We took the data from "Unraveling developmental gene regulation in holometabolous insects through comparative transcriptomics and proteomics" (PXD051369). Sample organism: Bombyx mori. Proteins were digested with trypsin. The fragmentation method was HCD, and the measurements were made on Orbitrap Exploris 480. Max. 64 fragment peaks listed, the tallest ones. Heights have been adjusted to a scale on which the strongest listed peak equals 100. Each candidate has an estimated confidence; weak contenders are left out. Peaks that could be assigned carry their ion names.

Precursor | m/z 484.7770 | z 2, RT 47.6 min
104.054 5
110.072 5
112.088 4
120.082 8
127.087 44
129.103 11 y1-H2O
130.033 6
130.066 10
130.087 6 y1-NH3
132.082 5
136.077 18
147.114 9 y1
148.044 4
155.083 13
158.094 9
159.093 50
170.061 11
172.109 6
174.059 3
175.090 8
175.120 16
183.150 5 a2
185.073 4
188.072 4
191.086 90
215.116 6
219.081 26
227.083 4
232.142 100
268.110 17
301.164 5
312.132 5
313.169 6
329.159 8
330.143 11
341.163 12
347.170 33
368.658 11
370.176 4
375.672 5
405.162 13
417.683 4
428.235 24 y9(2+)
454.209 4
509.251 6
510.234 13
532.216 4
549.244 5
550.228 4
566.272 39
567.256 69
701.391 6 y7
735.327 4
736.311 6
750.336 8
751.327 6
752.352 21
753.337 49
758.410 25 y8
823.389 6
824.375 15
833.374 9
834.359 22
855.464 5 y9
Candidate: LPGGSAPLEK (very likely, 90%)
Mods: none | Monoisotopic mass: 967.5338 Da | Explained intensity: 9% | Backbone bonds with an ion: 4 of 9 | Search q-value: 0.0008 | Neutral mass: 967.539 Da | Order not shown by the fragments: G4-E9